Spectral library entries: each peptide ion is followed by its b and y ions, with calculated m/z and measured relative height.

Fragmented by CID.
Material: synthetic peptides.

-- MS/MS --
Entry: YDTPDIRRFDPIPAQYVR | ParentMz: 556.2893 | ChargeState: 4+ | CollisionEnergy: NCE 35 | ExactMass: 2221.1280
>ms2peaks
175.119 <3> y1;
219.129 <1> y3²⁺;
274.187 <4> y2;
279.098 <3> b2;
283.158 <2> y4²⁺;
367.203 <60> y6²⁺;
380.145 <2> b3;
388.865 <1> b9³⁺;
427.207 <16> b10³⁺;
431.209 <1> b7²⁺;
437.251 <15> y3;
454.582 <1> y11³⁺;
459.558 <6> b11³⁺;
472.272 <1> y8²⁺;
477.198 <2> b4;
497.253 <30> b12³⁺;
506.616 <1> y12³⁺;
509.259 <1> b8²⁺;
529.604 <12> b13³⁺;
529.785 <12> y9²⁺;
544.311 <42> y13³⁺;
565.309 <14> y4;
582.653 <1> y14³⁺;
582.793 <1> b9²⁺;
592.225 <9> b5;
595.969 <11> b15³⁺;
603.319 <1> y10²⁺;
615.004 <2> y15³⁺;
636.346 <6> y5;
640.307 <5> b10²⁺;
648.687 <15> y16³⁺;
650.323 <2> b16³⁺;
681.370 <1> y11²⁺;
683.346 <3> b17³⁺;
687.029 <6> y17³⁺;
688.833 <14> b11²⁺;
705.309 <1> b6;
733.399 <29> y6;
745.375 <100> b12²⁺;
793.902 <1> b13²⁺;
829.420 <10> b14²⁺;
846.483 <1> y7;
873.476 <1> y14²⁺;
893.450 <3> b15²⁺;
943.536 <5> y8;
974.981 <1> b16²⁺;
1024.515 <1> b17²⁺;
1058.563 <1> y9;
1279.607 <1> b10

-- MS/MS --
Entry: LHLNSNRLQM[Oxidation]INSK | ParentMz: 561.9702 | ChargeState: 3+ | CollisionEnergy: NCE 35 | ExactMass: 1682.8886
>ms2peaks
174.598 <1> y3²⁺;
182.621 <1> b3²⁺;
231.140 <1> y4²⁺;
234.145 <7> y2;
251.150 <20> b2;
283.158 <1> b5²⁺;
304.657 <1> y5²⁺;
348.188 <1> y3;
364.234 <7> b3;
368.687 <1> y6²⁺;
418.230 <1> b7²⁺;
425.229 <1> y7²⁺;
461.272 <1> y4;
474.772 <1> b8²⁺;
478.277 <8> b4;
503.279 <8> y8²⁺;
538.802 <2> b9²⁺;
603.817 <4> y10²⁺;
608.307 <1> y5;
612.319 <2> b10²⁺;
660.838 <22> y11²⁺;
668.861 <2> b11²⁺;
679.352 <1> b6;
717.380 <100> y12²⁺;
725.883 <22> b12²⁺;
736.366 <1> y6;
769.399 <3> b13²⁺;
785.910 <2> y13²⁺;
835.453 <1> b7;
849.450 <1> y7;
948.537 <1> b8;
1076.596 <1> b9;
1206.626 <1> y10;
1336.715 <1> b11

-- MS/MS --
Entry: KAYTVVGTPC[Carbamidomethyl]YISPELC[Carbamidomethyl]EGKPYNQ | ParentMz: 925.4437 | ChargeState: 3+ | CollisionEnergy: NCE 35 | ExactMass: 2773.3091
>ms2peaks
261.119 <1> y2;
325.169 <2> y5²⁺;
360.208 <2> b7²⁺;
363.203 <2> b3;
418.201 <1> y7²⁺;
424.183 <2> y3;
459.258 <1> b9²⁺;
464.250 <2> b4;
498.216 <3> y8²⁺;
521.235 <34> y4;
539.273 <3> b10²⁺;
563.319 <6> b5;
619.280 <3> y10²⁺;
649.330 <12> y5;
662.387 <17> b6;
667.806 <25> y11²⁺;
677.347 <6> b12²⁺;
706.352 <19> y6;
711.322 <22> y12²⁺;
719.409 <4> b7;
720.863 <14> b13²⁺;
769.390 <13> b14²⁺;
820.456 <38> b8;
833.911 <55> b15²⁺;
835.394 <19> y7;
849.396 <12> y14²⁺;
890.453 <22> b16²⁺;
970.468 <13> b17²⁺;
977.937 <52> y16²⁺;
995.425 <15> y8;
1028.461 <8> y17²⁺;
1034.990 <16> b18²⁺;
1056.972 <21> y18²⁺;
1063.500 <15> b19²⁺;
1077.540 <12> b10;
1106.506 <23> y19²⁺;
1108.509 <8> y9;
1127.548 <100> b20²⁺;
1176.074 <11> b21²⁺;
1206.564 <1> y21²⁺;
1237.552 <10> y10;
1240.603 <22> b11;
1257.606 <27> b22²⁺;
1288.096 <2> y22²⁺;
1334.604 <21> y11;
1353.687 <19> b12;
1421.637 <18> y12;
1440.719 <16> b13;
1534.721 <2> y13;
1666.815 <3> b15;
1697.784 <1> y14;
1779.899 <2> b16

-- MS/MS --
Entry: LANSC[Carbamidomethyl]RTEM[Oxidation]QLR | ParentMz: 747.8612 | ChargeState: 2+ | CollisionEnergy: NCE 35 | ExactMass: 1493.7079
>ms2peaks
288.203 <5> y2;
299.171 <1> b3;
386.203 <1> b4;
402.195 <1> b7²⁺;
416.262 <7> y3;
466.716 <3> b8²⁺;
475.248 <2> y7²⁺;
540.234 <6> b9²⁺;
546.234 <7> b5;
555.263 <8> y8²⁺;
563.297 <55> y4;
598.779 <12> y9²⁺;
604.263 <11> b10²⁺;
655.801 <6> y10²⁺;
660.805 <19> b11²⁺;
691.319 <7> y11²⁺;
692.340 <10> y5;
702.335 <83> b6;
793.387 <16> y6;
803.383 <7> b7;
932.425 <100> b8;
949.488 <1> y7;
1079.461 <13> b9;
1196.551 <2> y9;
1207.519 <10> b10;
1320.604 <39> b11

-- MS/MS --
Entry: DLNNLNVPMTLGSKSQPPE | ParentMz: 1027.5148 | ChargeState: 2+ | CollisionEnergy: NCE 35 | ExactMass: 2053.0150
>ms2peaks
342.166 <49> y3;
343.161 <8> b3;
457.204 <2> b4;
470.225 <2> y4;
522.272 <1> y10²⁺;
557.257 <1> y5;
570.288 <8> b5;
587.792 <1> y11²⁺;
636.319 <1> y12²⁺;
684.331 <4> b6;
685.352 <4> y6;
742.874 <1> y14²⁺;
749.390 <16> b14²⁺;
772.384 <4> y7;
783.400 <40> b7;
799.416 <2> y15²⁺;
829.405 <25> y8;
856.438 <5> y16²⁺;
856.935 <5> b16²⁺;
880.452 <3> b8;
905.462 <11> b17²⁺;
913.459 <7> y17²⁺;
942.489 <7> y9;
953.988 <5> b18²⁺;
970.001 <3> y18²⁺;
1011.493 <3> b9;
1043.537 <5> y10;
1112.541 <2> b10;
1174.577 <2> y11;
1225.625 <9> b11;
1271.630 <100> y12;
1282.646 <1> b12;
1369.678 <1> b13;
1370.698 <11> y13;
1484.741 <7> y14;
1497.773 <1> b14;
1584.805 <3> b15;
1597.825 <2> y15;
1712.864 <73> b16;
1809.916 <1> b17

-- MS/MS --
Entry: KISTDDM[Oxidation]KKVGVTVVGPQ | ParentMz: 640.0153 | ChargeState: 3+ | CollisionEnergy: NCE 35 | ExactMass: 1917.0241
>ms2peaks
242.186 <1> b2;
244.129 <18> y2;
301.151 <22> y3;
329.218 <1> b3;
330.664 <1> b6²⁺;
400.219 <10> y4;
404.181 <1> b7²⁺;
430.266 <1> b4;
468.229 <1> b8²⁺;
492.298 <1> y10²⁺;
499.287 <1> y5;
532.276 <2> b9²⁺;
545.293 <4> b5;
556.345 <1> y11²⁺;
581.810 <7> b10²⁺;
600.335 <4> y6;
610.321 <2> b11²⁺;
629.863 <11> y12²⁺;
659.855 <19> b12²⁺;
660.320 <19> b6;
687.376 <4> y13²⁺;
699.404 <1> y7;
710.379 <4> b13²⁺;
756.425 <1> y8;
759.913 <19> b14²⁺;
795.414 <5> y15²⁺;
807.355 <4> b7;
809.448 <100> b15²⁺;
837.958 <79> b16²⁺;
838.930 <33> y16²⁺;
855.493 <2> y9;
886.485 <12> b17²⁺;
895.472 <30> y17²⁺;
935.450 <1> b8;
983.588 <1> y10;
1063.545 <1> b9;
1162.614 <1> b10;
1219.635 <1> b11;
1318.703 <1> b12;
1419.751 <1> b13

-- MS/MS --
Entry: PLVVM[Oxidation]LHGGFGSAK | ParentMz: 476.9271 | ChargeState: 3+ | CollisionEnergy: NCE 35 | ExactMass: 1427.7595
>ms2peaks
147.113 <2> y1;
153.095 <1> y3²⁺;
181.605 <1> y4²⁺;
211.144 <53> b2;
218.150 <2> y2;
255.140 <1> y5²⁺;
305.182 <2> y3;
310.213 <16> b3;
312.161 <1> y7²⁺;
362.203 <5> y4;
403.733 <18> b7²⁺;
409.281 <4> b4;
432.244 <6> b8²⁺;
460.755 <3> b9²⁺;
509.272 <3> y5;
534.289 <3> b10²⁺;
556.316 <7> b5;
560.284 <77> y11²⁺;
566.293 <10> y6;
606.316 <7> b12²⁺;
623.315 <55> y7;
641.834 <5> b13²⁺;
666.361 <100> y13²⁺;
669.400 <6> b6;
760.374 <20> y8;
806.459 <1> b7;
863.481 <1> b8;
873.458 <10> y9;
920.502 <1> b9;
1020.493 <4> y10;
1067.571 <1> b10;
1119.562 <1> y11;
1124.592 <1> b11;
1211.624 <1> b12

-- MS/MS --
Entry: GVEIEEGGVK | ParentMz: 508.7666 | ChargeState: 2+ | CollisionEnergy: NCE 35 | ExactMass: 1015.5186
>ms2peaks
147.113 <2> y1;
157.097 <27> b2;
245.137 <1> y5²⁺;
246.181 <6> y2;
286.140 <44> b3;
303.203 <4> y3;
309.658 <4> y6²⁺;
360.224 <30> y4;
366.200 <1> y7²⁺;
399.224 <36> b4;
430.722 <60> y8²⁺;
480.256 <5> y9²⁺;
489.267 <37> y5;
528.266 <14> b5;
618.309 <87> y6;
657.309 <14> b6;
714.330 <5> b7;
731.393 <100> y7;
771.352 <5> b8;
860.436 <94> y8;
870.420 <24> b9

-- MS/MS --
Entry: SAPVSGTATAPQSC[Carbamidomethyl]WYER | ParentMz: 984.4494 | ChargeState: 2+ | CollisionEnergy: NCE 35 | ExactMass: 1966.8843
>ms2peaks
304.162 <1> y2;
355.198 <1> b4;
442.230 <2> b5;
467.225 <3> y3;
499.251 <1> b6;
600.299 <2> b7;
649.285 <1> y10²⁺;
653.304 <10> y4;
671.336 <3> b8;
684.804 <1> y11²⁺;
772.384 <5> b9;
807.354 <20> y14²⁺;
813.335 <3> y5;
843.421 <12> b10;
900.367 <5> y6;
905.415 <40> y16²⁺;
940.473 <1> b11;
940.933 <1> y17²⁺;
1028.425 <1> y7;
1068.532 <1> b12;
1125.478 <100> y8;
1155.564 <1> b13;
1196.515 <29> y9;
1297.563 <25> y10;
1315.595 <1> b14;
1368.600 <10> y11;
1469.648 <3> y12;
1501.674 <1> b15;
1526.669 <5> y13;
1613.701 <5> y14;
1664.737 <1> b16;
1712.770 <1> y15;
1793.780 <1> b17;
1809.823 <1> y16

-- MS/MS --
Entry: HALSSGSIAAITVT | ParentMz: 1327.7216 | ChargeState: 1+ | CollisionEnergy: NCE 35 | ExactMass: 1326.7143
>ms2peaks
409.219 <1> b4;
433.266 <1> y4;
496.251 <1> b5;
504.303 <1> y5;
553.273 <1> b6;
575.340 <1> y6;
640.305 <2> b7;
688.424 <1> y7;
753.389 <8> b8;
775.456 <1> y8;
824.426 <13> b9;
832.477 <1> y9;
895.463 <29> b10;
919.509 <1> y10;
1006.542 <1> y11;
1008.547 <81> b11;
1109.595 <27> b12;
1119.626 <1> y12;
1190.663 <79> y13;
1208.663 <100> b13

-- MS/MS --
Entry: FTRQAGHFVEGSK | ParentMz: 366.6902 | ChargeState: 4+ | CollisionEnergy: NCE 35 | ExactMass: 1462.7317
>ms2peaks
146.087 <1> y3²⁺;
147.113 <1> y1;
203.116 <1> b3²⁺;
210.608 <1> y4²⁺;
234.145 <1> y2;
249.123 <2> b2;
260.142 <1> y5²⁺;
267.145 <2> b4²⁺;
287.480 <1> y8³⁺;
291.166 <5> y3;
302.664 <1> b5²⁺;
311.159 <1> y9³⁺;
315.828 <3> b8³⁺;
331.174 <2> b6²⁺;
333.676 <7> y6²⁺;
348.851 <8> b9³⁺;
391.865 <3> b10³⁺;
399.704 <8> b7²⁺;
402.206 <4> y7²⁺;
405.879 <15> y11³⁺;
410.872 <1> b11³⁺;
420.209 <10> y4;
430.717 <4> y8²⁺;
439.883 <100> b12³⁺;
466.235 <6> y9²⁺;
473.238 <11> b8²⁺;
519.277 <4> y5;
522.772 <3> b9²⁺;
530.265 <1> y10²⁺;
533.283 <1> b4;
587.294 <2> b10²⁺;
604.320 <1> b5;
608.315 <1> y11²⁺;
615.804 <3> b11²⁺;
659.320 <1> b12²⁺;
661.342 <1> b6;
666.346 <2> y6;
798.401 <1> b7;
860.426 <1> y8;
945.469 <1> b8

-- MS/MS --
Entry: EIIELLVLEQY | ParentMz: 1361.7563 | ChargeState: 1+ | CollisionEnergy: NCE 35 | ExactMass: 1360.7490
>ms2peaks
439.182 <1> y3;
485.261 <3> b4;
552.266 <4> y4;
598.345 <35> b5;
651.335 <4> y5;
711.429 <22> b6;
764.419 <8> y6;
810.497 <79> b7;
877.503 <5> y7;
923.581 <68> b8;
1006.546 <7> y8;
1052.624 <100> b9;
1119.630 <3> y9;
1180.682 <99> b10;
1232.714 <3> y10

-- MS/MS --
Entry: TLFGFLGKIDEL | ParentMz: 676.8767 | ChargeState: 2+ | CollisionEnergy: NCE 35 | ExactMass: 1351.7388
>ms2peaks
215.139 <14> b2;
261.145 <8> y2;
337.690 <1> y6²⁺;
362.207 <11> b3;
376.171 <12> y3;
394.232 <1> y7²⁺;
419.229 <8> b4;
432.753 <1> b8²⁺;
467.766 <3> y8²⁺;
489.255 <16> y4;
489.295 <16> b9²⁺;
496.277 <1> y9²⁺;
546.808 <24> b10²⁺;
566.297 <27> b5;
569.811 <74> y10²⁺;
611.329 <100> b11²⁺;
617.350 <20> y5;
626.353 <2> y11²⁺;
674.372 <1> y6;
679.381 <13> b6;
736.403 <8> b7;
787.456 <65> y7;
864.498 <29> b8;
934.524 <19> y8;
977.582 <57> b9;
991.546 <47> y9;
1092.609 <45> b10;
1138.614 <67> y10;
1221.651 <29> b11;
1251.698 <1> y11

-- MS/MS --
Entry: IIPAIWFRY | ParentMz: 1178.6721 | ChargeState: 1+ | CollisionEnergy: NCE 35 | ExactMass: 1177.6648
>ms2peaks
338.182 <2> y2;
395.265 <10> b4;
485.251 <8> y3;
508.349 <12> b5;
671.330 <15> y4;
694.429 <15> b6;
784.414 <9> y5;
841.497 <15> b7;
855.451 <2> y6;
952.504 <45> y7;
997.598 <100> b8;
1065.588 <6> y8